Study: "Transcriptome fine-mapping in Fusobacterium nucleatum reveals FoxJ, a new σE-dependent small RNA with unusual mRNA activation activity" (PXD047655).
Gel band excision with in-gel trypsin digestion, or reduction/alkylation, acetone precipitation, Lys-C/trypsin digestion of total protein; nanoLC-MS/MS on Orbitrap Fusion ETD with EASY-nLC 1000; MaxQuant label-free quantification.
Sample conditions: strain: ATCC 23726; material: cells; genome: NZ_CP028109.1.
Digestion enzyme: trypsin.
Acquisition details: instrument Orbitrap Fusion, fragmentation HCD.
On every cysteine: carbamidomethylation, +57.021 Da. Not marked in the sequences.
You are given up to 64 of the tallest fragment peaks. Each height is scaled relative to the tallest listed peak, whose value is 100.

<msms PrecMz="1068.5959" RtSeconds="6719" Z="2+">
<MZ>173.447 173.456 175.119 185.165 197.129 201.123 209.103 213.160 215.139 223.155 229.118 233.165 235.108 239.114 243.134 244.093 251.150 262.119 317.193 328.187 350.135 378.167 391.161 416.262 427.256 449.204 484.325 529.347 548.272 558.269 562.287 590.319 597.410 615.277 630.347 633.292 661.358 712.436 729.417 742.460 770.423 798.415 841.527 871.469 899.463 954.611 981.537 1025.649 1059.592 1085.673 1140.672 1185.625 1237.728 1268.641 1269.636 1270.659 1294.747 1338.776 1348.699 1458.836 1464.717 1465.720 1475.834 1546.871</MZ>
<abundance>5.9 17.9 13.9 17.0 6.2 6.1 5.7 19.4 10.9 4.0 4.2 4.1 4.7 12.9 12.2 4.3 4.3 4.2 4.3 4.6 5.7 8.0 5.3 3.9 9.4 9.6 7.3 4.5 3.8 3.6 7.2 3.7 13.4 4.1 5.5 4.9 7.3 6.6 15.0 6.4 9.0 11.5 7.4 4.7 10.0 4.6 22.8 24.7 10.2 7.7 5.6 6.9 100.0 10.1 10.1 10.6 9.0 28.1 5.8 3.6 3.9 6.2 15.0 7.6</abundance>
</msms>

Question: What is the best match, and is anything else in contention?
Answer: VIVDYAHTPDALVNVIVAAR
Match confidence: 99%
Next best: none

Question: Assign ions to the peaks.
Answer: y1 (175.119); y3 (317.193); y4 (416.262); y5 (529.347); y7 (742.460); y8 (841.527); y9 (954.611); y10 (1025.649); y11 (1140.672); y12 (1237.728); y13 (1338.776); y14 (1475.834); y15 (1546.871); b2 (213.160); b4 (427.256); b5 (590.319); b6 (661.358); b7 (798.415); b8 (899.463); b19^2+ (981.537); y14-H2O^2+ (729.417); a2 (185.165); a7 (770.423); a8 (871.469); precursor-H2O^2+ (1059.592); int AH (209.103); int YA (235.108); int HT (239.114); int IVD (328.187); int DYA (350.135); int VDY (378.167); int VDYA (449.204)

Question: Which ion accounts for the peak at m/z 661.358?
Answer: The m/z 661.358 peak is b6, meaning the first 6 residues (VIVDYA), charge 1+.

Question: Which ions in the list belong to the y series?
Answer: y1, y3, y4, y5, y7, y8, y9, y10, y11, y12, y13, y14 and y15.

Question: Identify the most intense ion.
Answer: The ion at m/z 1237.728 is y12, corresponding to the last 12 residues (PDALVNVIVAAR), charge 1+.